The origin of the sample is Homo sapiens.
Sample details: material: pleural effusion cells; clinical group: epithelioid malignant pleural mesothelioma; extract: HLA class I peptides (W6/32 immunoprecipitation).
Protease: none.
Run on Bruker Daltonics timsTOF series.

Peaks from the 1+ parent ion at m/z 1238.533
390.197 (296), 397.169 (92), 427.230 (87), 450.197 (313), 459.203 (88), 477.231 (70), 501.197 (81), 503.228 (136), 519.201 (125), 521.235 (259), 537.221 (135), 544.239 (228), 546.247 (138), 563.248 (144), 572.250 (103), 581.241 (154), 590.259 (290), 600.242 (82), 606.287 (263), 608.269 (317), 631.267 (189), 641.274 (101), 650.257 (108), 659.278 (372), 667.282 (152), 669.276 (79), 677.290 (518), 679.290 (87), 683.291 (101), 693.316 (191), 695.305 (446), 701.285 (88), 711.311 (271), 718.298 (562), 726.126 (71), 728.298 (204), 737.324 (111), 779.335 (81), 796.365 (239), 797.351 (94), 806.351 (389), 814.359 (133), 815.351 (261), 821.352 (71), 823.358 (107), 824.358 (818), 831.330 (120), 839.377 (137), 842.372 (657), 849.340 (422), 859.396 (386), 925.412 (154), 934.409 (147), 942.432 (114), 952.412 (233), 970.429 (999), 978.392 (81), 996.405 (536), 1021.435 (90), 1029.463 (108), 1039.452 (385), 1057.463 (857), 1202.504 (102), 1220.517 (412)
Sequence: ELFMSSFQSY
Conf.: 99%
Theoretical neutral mass: 1237.5325 Da
Explained intensity: 62%
Backbone bonds with an ion: 8 of 9
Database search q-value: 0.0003
Source protein: Interleukin-32 (IL32, P24001)
Residues: 203-212
Organism: Homo sapiens
Measured neutral mass: 1237.526 Da
Identified fragments:
- 970.429: b8
- 1057.463: b9
- 824.358: b7-H2O
- 842.372: b7
- 718.298: y6
- 996.405: y8
- 677.290: b6-H2O
- 695.305: b6
- 849.340: y7
- 1220.517: precursor-H2O
- 1039.452: b9-H2O
- 608.269: b5
- 450.197: internal SSFQ
- 390.197: b3
- 590.259: b5-H2O
- 521.235: b4
- 952.412: b8-H2O
- 544.239: y4
- 631.267: y5
- 831.330: y7-H2O
- 942.432: a8
- 1029.463: a9
- 397.169: y3
- 701.285: y6-NH3
- 978.392: y8-H2O